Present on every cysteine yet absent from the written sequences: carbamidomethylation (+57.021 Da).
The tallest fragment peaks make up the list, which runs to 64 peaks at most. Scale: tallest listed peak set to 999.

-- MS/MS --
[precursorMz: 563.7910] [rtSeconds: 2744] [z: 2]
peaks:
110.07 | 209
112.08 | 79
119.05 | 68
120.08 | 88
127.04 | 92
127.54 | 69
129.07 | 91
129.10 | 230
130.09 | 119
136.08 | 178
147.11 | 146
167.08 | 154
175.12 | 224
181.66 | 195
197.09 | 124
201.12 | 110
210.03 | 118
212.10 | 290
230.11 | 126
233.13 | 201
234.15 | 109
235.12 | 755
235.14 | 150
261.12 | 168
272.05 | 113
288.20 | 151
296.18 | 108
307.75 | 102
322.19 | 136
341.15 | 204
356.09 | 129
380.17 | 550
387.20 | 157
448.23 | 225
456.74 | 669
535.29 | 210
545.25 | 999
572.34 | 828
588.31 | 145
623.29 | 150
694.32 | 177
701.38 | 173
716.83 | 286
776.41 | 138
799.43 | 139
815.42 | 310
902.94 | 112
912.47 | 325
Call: [+42.0106]-TAPNEPGALSK - secure
Molecular formula: C48H79N13O18; Calculated mass: 1125.5666 Da; Mass error: +0.7 ppm; Cleavages seen: 6 of 10; Protein: Uncharacterized protein Rv0007 (Rv0007, P9WMA7); Protein positions: 2-12; Precursor neutral mass: 1125.567 Da
Peaks accounted for: y_1-H2O (129.10) | y_1-NH3 (130.09) | y_1 (147.11) | b_2-H2O (197.09) | y_2 (234.15) | int(PNE) (341.15) | y_9-NH3(2+) (448.23) | y_9(2+) (456.74) | y_6 (572.34) | y_7 (701.38) | y_8 (815.42) | y_9 (912.47)

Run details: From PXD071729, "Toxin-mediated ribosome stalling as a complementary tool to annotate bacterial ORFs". Sample from Mycobacterium tuberculosis H37Rv. The protein sample was treated with trypsin for digestion. For these measurements the instrument was Orbitrap Eclipse.